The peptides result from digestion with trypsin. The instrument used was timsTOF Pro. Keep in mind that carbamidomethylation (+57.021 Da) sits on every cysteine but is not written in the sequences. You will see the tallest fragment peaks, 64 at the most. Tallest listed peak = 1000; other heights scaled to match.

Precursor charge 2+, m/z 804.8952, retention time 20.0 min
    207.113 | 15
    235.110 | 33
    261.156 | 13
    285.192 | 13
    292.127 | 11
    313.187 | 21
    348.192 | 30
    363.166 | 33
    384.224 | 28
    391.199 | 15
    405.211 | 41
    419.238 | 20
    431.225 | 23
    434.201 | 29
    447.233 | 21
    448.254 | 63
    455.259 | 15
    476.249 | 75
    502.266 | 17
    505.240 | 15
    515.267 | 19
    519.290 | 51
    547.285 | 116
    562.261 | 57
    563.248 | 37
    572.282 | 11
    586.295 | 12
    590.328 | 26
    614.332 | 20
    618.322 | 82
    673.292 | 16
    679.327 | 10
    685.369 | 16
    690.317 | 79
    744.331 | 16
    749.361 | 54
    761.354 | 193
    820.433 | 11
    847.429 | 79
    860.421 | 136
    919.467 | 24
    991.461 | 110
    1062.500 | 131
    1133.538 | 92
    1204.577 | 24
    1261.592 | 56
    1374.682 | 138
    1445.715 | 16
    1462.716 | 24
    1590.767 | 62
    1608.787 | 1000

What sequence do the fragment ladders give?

Since the precursor at m/z 804.8952 has charge 2+, its neutral mass is 1607.776 Da.

y ladder as read from the C-terminus, with water plus a proton (19.018) as the base:
y2 261.156: +242.138 = possibly E + L/I, or K + N
y3 447.233: +186.077 = W
y4 562.261: +115.028 = D
y5 690.317: +128.056 = Q
y6 761.354: +71.037 = A
y7 860.421: +99.067 = V
y8 991.461: +131.040 = M
y9 1062.500: +71.039 = A
y10 1133.538: +71.038 = A
y11 1204.577: +71.039 = A
y12 1261.592: +57.015 = G
y13 1374.682: +113.090 = L/I
y14 1445.715: +71.033 = A
Last y ion to whole peptide (MH+): 163.07 = Y

From the N-terminus, the b series, with one proton (1.007) as its origin:
b2 235.110: +234.103 = possibly A + Y, or F + S, or H + P
b3 348.192: +113.082 = L/I
b4 405.211: +57.019 = G
b5 476.249: +71.038 = A
b6 547.285: +71.036 = A
b7 618.322: +71.037 = A
b8 749.361: +131.039 = M
b10 919.467: +170.106 = possibly A + V, or G + L/I

The steps fix YALGAAAMVAQDW[gap 242.138], where a mass stands for residues that they leave open. L stands for leucine or isoleucine, which have the same mass.

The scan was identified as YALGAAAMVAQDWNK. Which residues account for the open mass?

242.138 = NK (calculated 242.138)
Peptide mass: 1607.777 Da (calculated).

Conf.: 99%
Peak assignments:
y2 +NK 261.156
y3 +W 447.233
y4 +D 562.261
y5 +Q 690.317
y6 +A 761.354
y7 +V 860.421
y8 +M 991.461
y9 +A 1062.500
y10 +A 1133.538
y11 +A 1204.577
y12 +G 1261.592
y13 +L 1374.682
y14 +A 1445.715
b2 +YA 235.110
b3 +L 348.192
b4 +G 405.211
b5 +A 476.249
b6 +A 547.285
b7 +A 618.322
b8 +M 749.361
b10 +VA 919.467
y5-NH3 673.292
y6-NH3 744.331
y13-NH3 2+ 679.327
a2 207.113
a5 448.254
a6 519.290
a7 590.328
precursor 1608.787
internal-ALGA 313.187